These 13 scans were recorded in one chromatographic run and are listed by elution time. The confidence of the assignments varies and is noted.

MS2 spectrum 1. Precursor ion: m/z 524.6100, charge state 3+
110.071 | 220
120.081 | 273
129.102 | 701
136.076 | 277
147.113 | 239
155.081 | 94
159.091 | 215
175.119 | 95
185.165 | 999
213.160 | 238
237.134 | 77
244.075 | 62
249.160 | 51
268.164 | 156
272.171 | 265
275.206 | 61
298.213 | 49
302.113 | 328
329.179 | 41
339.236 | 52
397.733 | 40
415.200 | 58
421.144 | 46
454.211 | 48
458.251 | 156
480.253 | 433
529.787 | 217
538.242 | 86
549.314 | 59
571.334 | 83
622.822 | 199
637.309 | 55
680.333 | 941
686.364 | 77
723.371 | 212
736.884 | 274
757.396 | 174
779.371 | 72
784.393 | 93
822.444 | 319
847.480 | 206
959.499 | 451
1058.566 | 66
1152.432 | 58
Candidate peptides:
* VIDWVHVESTMKK - 0.90
Chemical formula: C71H114N18O20S
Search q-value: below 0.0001
Peak labels:
mz,ion
110.071,Imm-H
129.102,y1-H2O
147.113,y1
159.091,Imm-W
185.165,a2
213.160,b2
237.134,VH internal
275.206,y2
302.113,DW internal
415.200,IDW internal
480.253,y8 2+
529.787,y9 2+
538.242,DWVH internal
622.822,y10 2+
680.333,y11 2+
723.371,y6
736.884,y12 2+
822.444,y7
959.499,y8
1058.566,y9

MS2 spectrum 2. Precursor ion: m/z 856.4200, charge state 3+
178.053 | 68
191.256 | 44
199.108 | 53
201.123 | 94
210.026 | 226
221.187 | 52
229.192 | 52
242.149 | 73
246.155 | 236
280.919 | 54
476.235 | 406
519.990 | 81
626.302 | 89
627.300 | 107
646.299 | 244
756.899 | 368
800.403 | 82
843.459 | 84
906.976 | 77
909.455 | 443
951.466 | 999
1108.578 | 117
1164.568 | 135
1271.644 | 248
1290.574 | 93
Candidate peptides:
* TPVKVSSDETMDIGGVPLDHQDAR - 0.90
Chemical formula: C107H175N31O40S
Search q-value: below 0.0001
Peak labels:
mz,ion
199.108,b2
246.155,y2
476.235,y8 2+
626.302,y5
951.466,y8
1164.568,y11
1290.574,b12

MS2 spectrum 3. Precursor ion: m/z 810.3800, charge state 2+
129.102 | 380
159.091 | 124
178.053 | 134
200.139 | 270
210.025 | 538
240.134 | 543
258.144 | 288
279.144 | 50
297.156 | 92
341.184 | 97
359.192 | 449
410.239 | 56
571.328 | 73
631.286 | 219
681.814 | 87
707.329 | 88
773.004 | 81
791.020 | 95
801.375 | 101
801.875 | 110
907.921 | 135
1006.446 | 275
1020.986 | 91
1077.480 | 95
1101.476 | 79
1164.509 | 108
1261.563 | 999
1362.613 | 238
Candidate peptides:
* EKTPSAFYNEFMR - 0.90
Chemical formula: C73H106N18O22S
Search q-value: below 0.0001
Peak labels:
mz,ion
240.134,b2-H2O
258.144,b2
341.184,b3-H2O
359.192,b3
631.286,y10 2+
681.814,y11 2+
801.375,prec-H2O 2+
801.875,prec-H2O 2+ iso1
1006.446,y7
1077.480,y8
1164.509,y9
1261.563,y10
1362.613,y11

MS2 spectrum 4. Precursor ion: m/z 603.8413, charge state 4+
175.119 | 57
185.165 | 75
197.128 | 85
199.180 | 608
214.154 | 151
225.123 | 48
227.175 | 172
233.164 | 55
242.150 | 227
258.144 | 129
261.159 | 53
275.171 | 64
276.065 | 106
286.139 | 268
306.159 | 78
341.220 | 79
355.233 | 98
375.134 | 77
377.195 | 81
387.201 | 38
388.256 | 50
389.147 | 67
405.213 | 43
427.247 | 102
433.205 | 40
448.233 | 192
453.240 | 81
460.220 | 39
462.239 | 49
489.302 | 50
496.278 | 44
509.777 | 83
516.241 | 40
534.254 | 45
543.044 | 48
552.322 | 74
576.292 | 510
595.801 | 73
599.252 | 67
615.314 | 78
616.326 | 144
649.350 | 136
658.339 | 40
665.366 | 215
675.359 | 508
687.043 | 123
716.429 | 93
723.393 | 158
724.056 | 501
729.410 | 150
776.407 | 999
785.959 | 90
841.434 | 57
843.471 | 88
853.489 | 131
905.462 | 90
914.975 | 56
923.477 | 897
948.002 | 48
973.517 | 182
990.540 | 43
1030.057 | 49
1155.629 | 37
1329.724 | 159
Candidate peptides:
* LLQLVC[Carbamidomethyl]DIKPELHHNLTLQK - 0.99
Chemical formula: C108H182N30O30S
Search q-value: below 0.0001
Peak labels:
mz,ion
199.180,a2
227.175,b2
258.144,y2-NH3
275.171,y2
341.220,QLV internal
355.233,b3
375.134,VC[Carbamidomethyl]D internal
388.256,y3
389.147,C[Carbamidomethyl]DI internal
427.247,y7 2+
489.302,y4
552.322,y9 2+
665.366,y11 2+
716.429,y6
729.410,y12 2+
785.959,y13 2+
843.471,y14 2+
853.489,y7
914.975,y15-NH3 2+
923.477,y15 2+
973.517,y8-NH3
990.540,y8
1329.724,y11
Likely interfering peptide: GDIFTVQAAMR (2+, m/z 604.81): y1 175.119, b3 286.139, y2 306.159, y3 377.195, b4 433.205, y4 448.233, b5 534.254, y5 576.292, y6 675.359, y7 776.407

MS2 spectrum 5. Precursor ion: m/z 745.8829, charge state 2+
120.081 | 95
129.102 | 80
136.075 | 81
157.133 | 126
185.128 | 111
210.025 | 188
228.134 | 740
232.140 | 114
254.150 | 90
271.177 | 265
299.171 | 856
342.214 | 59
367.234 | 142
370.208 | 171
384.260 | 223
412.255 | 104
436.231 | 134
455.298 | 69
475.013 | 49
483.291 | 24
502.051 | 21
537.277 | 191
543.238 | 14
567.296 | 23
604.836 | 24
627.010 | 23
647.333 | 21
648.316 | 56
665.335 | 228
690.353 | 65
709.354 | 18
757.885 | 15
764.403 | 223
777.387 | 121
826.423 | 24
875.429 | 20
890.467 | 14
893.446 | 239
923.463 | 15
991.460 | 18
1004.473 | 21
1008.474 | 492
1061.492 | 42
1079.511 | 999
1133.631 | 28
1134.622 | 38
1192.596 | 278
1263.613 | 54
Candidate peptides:
* GGLAIADEVQTGFGR - 0.99
Chemical formula: C64H103N19O22
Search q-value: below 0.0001
Peak labels:
mz,ion
120.081,Imm-F
157.133,LA-CO internal
185.128,LA internal
228.134,b3
232.140,y2
271.177,a4
299.171,b4
384.260,a5
412.255,b5
436.231,y4
455.298,a6
483.291,b6
537.277,y5
665.335,y6
709.354,b8-H2O
764.403,y7
826.423,b9
875.429,y8-H2O
893.446,y8
1008.474,y9
1061.492,y10-H2O
1079.511,y10
1192.596,y11

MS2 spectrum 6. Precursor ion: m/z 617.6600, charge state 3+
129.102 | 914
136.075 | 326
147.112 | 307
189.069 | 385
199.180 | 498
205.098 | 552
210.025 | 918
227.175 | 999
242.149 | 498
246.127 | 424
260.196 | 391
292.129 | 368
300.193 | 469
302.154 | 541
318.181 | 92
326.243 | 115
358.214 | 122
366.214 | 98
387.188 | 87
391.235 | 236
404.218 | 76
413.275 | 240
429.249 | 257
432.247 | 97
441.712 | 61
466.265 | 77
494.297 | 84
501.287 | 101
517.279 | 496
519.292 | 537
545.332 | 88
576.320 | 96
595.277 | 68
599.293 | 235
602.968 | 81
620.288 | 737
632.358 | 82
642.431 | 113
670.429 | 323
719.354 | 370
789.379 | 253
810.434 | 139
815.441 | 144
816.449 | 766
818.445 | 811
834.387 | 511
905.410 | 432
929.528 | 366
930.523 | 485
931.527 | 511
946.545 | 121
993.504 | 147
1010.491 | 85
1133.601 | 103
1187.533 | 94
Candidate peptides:
* KLPLFAFEADVTDQEK - 0.90
Chemical formula: C85H131N19O27
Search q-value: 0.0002
Peak labels:
mz,ion
129.102,y1-H2O
147.112,y1
387.188,y3-NH3
404.218,y3
620.288,y5
642.431,a6
670.429,b6
719.354,y6
834.387,y7
905.410,y8
929.528,b8-NH3
946.545,b8

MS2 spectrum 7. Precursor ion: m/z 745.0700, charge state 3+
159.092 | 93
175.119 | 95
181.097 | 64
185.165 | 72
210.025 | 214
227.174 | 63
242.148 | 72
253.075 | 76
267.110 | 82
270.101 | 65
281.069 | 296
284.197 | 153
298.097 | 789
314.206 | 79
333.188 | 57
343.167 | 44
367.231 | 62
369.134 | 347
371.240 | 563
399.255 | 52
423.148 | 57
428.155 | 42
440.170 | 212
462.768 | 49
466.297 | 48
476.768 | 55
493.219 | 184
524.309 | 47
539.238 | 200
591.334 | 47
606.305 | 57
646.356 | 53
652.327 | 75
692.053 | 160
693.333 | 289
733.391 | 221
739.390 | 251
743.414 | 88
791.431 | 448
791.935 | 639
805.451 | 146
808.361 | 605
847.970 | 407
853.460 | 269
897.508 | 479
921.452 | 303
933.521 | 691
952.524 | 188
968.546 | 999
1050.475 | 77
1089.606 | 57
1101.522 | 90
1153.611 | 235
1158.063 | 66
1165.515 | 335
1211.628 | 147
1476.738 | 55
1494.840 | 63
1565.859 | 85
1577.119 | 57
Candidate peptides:
* C[Carbamidomethyl]HAAVIPALLESLDRTDVPR - 0.90
Chemical formula: C96H161N29O30S
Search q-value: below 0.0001
Peak labels:
mz,ion
175.119,y1
227.174,LL internal
242.148,AAV internal
270.101,a2
284.197,AVI internal
298.097,b2
369.134,b3
371.240,y3
440.170,b4
524.309,PALLE internal
539.238,b5
652.327,b6
739.390,prec-NH3 3+
743.414,y6
791.431,y14 2+
791.935,y14 2+ iso1
847.970,y15 2+
897.508,y16 2+
968.546,y18 2+

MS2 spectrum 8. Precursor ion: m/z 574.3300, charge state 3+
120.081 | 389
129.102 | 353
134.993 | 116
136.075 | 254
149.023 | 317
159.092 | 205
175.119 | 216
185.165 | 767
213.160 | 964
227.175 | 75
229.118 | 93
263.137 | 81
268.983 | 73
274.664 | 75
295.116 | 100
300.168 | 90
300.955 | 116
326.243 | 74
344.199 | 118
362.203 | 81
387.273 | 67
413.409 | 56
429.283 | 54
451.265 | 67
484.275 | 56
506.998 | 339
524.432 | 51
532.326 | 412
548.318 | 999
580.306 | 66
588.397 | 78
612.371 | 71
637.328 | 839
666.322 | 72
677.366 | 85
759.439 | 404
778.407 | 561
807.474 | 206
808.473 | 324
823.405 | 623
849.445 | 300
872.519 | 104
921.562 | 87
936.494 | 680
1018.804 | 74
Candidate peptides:
* FKLLDAAIATEPLYR - 0.90
Chemical formula: C81H129N19O22
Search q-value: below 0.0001
Peak labels:
mz,ion
120.081,Imm-F
136.075,Imm-Y
175.119,y1
274.664,y4 2+
451.265,y3
548.318,y4
677.366,y5
759.439,b7
778.407,y6
849.445,y7
872.519,b8

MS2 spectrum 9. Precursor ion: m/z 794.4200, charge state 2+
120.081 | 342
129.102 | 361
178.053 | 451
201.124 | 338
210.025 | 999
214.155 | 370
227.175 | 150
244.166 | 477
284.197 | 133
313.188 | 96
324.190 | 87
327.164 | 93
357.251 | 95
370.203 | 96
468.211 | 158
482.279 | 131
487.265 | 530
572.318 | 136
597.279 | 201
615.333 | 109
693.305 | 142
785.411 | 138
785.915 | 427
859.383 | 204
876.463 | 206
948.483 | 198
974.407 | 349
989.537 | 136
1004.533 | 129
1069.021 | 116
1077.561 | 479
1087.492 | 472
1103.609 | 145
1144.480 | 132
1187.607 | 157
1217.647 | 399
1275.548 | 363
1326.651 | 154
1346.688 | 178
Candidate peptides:
* QLEGGVEFIEEIPK - 0.99
Chemical formula: C72H114N16O24
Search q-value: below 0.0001
Peak labels:
mz,ion
120.081,Imm-F
129.102,y1-H2O
214.155,a2
244.166,y2
357.251,y3
468.211,b5-NH3
615.333,y5
785.411,prec-H2O 2+
1004.533,y8
1103.609,y9
1217.647,y11
1326.651,b12-H2O
1346.688,y12

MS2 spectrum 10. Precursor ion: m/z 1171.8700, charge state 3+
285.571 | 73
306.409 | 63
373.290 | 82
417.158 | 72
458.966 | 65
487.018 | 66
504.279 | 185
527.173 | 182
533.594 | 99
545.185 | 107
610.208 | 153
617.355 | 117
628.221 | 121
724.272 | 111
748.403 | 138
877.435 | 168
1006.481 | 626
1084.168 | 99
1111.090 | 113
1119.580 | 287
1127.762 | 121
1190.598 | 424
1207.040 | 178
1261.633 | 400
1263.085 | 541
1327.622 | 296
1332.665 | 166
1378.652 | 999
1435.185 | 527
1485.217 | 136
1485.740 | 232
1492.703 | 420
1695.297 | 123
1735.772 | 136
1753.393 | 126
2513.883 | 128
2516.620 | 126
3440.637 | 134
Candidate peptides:
* EDGNETITIQGYEEKANEC[Carbamidomethyl]AAAIEEMISELR - 0.90
Chemical formula: C145H233N39O58S2
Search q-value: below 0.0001
Peak labels:
mz,ion
504.279,y4
527.173,b5-H2O
545.185,b5
617.355,y5
628.221,b6-H2O
748.403,y6
877.435,y7
1006.481,y8
1119.580,y9
1190.598,y10
1207.040,y21 2+
1261.633,y11
1327.622,y23 2+
1332.665,y12
1485.217,y26 2+
1492.703,y13
1735.772,y15

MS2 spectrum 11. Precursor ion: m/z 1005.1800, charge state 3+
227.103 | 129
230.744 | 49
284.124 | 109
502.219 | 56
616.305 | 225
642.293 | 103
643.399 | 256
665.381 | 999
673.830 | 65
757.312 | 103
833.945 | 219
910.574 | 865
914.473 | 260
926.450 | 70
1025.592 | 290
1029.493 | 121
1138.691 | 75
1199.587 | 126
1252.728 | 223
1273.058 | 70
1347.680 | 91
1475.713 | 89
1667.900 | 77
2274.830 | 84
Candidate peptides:
* QFDDLLKEMGGLPEGMNLDPELLAVLR - 0.60
Peak labels:
mz,ion
284.124,PEG internal
642.293,PEGMNL internal
833.945,y15 2+
910.574,y8
1025.592,y9
1138.691,y10
1252.728,y11
1347.680,b12

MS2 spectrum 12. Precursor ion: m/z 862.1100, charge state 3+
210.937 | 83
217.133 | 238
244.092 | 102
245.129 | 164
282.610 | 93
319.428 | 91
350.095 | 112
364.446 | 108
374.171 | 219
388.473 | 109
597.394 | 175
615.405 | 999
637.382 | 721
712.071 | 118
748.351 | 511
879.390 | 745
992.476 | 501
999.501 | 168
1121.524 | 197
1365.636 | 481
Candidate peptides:
* VLGELGQVLYFPFELMDEESIR - 0.60
Peak labels:
mz,ion
217.133,FP-CO internal
245.129,FP internal
374.171,PFE internal
748.351,y6
879.390,y7
992.476,y8
999.501,y16-H2O 2+
1121.524,y9
1365.636,y11

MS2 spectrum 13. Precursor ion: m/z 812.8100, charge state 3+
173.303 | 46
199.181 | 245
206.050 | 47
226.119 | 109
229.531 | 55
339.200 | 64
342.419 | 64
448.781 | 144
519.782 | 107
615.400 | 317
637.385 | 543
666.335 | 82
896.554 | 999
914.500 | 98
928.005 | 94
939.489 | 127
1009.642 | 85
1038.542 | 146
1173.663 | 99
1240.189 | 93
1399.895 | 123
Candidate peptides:
* LLEAASPEQVLLYLPQLVQALK - 0.60
Peak labels:
mz,ion
199.181,a2
226.119,PQ internal
339.200,LPQ internal
448.781,y8 2+
896.554,y8
1009.642,y9
1038.542,b10

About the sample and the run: The sample was obtained from Caenorhabditis elegans. Recorded for this sample: material: whole worms; extract: tryptic digest of worm lysate. Proteins were digested with trypsin. Tandem mass spectra were obtained on Q Exactive.